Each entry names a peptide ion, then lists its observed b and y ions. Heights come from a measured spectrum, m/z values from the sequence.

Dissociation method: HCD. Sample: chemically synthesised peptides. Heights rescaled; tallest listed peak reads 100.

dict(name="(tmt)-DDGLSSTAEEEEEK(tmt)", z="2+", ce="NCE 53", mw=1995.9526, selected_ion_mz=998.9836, mz=[345.20, 376.28, 460.22, 505.32, 517.25, 630.33, 634.36, 717.36, 804.39, 905.44], h=[59, 19, 100, 5, 54, 18, 2, 8, 5, 2], label=["b1", "y1", "b2", "y2", "b3", "b4", "y3", "b5", "b6", "b7"])

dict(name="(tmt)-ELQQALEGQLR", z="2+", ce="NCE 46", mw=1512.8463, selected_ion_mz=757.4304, mz=[175.12, 288.20, 358.21, 359.21, 416.26, 472.30, 473.28, 600.36, 602.33, 715.41, 728.41, 786.45, 799.45, 912.54, 914.51, 1041.58, 1042.56, 1098.60, 1155.65], h=[74, 11, 4, 100, 4, 56, 46, 65, 7, 6, 53, 8, 32, 5, 5, 3, 6, 2, 7], label=["y1", "y2", "y6++", "b1", "y3", "b2", "y4", "b3", "y5", "y6", "b4", "y7", "b5", "b6", "y8", "b7", "y9", "b8", "y10"])

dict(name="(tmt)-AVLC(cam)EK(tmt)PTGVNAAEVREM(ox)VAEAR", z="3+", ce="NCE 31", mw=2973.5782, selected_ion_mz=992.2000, mz=[175.12, 246.16, 301.21, 400.28, 513.36, 538.78, 580.35, 802.43, 908.45, 1087.08, 1159.69, 1231.62, 1288.16, 1365.22, 1400.74], h=[25, 100, 17, 25, 17, 25, 8, 17, 17, 17, 8, 17, 8, 42, 8], label=["y1", "y2", "b1", "b2", "b3", "y9++", "b6++", "b5", "y17++", "y18++", "b6", "y20++", "y21++", "b21++", "b22++"])

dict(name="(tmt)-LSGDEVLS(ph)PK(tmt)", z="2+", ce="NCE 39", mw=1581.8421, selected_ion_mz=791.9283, mz=[343.25, 376.28, 430.29, 473.33, 487.31, 602.33, 640.33, 731.38, 830.45, 943.53], h=[38, 40, 13, 100, 6, 64, 1, 56, 25, 7], label=["b1", "y1", "b2", "y2", "b3", "b4", "y3", "b5", "b6", "b7"])

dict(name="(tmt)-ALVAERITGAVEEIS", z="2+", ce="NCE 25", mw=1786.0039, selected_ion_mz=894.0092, mz=[219.13, 301.21, 414.29, 477.22, 513.36, 542.34, 576.29, 584.40, 606.37, 655.90, 704.35, 713.44, 720.42, 784.95, 841.49, 982.62, 1083.67, 1211.73, 1274.66, 1310.80, 1373.73], h=[2, 5, 4, 3, 3, 1, 1, 1, 2, 7, 1, 3, 14, 55, 100, 1, 3, 2, 2, 2, 2], label=["y2", "b1", "b2", "y4", "b3", "b8++", "y5", "b4", "b10++", "b11++", "y7", "b5", "b12++", "b13++", "b14++", "b7", "b8", "b10", "y12", "b11", "y13"])